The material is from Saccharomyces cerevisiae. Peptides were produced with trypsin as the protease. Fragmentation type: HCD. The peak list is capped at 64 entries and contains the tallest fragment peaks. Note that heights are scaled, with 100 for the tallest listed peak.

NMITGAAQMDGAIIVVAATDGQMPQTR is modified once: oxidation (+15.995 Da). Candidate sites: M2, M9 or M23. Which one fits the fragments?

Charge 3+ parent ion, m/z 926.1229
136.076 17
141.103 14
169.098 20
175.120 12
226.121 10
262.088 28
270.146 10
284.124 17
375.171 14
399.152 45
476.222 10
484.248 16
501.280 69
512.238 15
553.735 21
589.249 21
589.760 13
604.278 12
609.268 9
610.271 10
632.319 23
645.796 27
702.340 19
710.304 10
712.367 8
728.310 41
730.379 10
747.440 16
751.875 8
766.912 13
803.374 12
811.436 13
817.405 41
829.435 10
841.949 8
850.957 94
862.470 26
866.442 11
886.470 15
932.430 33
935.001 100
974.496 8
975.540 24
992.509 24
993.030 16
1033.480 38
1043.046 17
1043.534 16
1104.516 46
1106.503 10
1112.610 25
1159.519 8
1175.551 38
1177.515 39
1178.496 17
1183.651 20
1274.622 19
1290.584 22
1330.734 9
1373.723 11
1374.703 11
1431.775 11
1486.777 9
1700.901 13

Site = M2; peptide = NM(+15.99)ITGAAQMDGAIIVVAATDGQMPQTR. The evidence from b2 at 262.088, b3 at 375.171 and b8 at 803.374 fits M2 and not M9. Ion(s) y7 at 817.405, y10 at 1104.516 and b12 at 1177.515: match for M2, no match for M23.

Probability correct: 0.99
Fragment assignments:
501.280  y4
1104.516  y10
817.405  y7
1177.515  b12
1175.551  y11
1033.480  y9
932.430  y8
262.088  b2
632.319  y5
1290.584  b13
1274.622  y12
484.248  y4-NH3
375.171  b3
175.120  y1
803.374  b8
604.278  b6
476.222  b4
1486.777  y14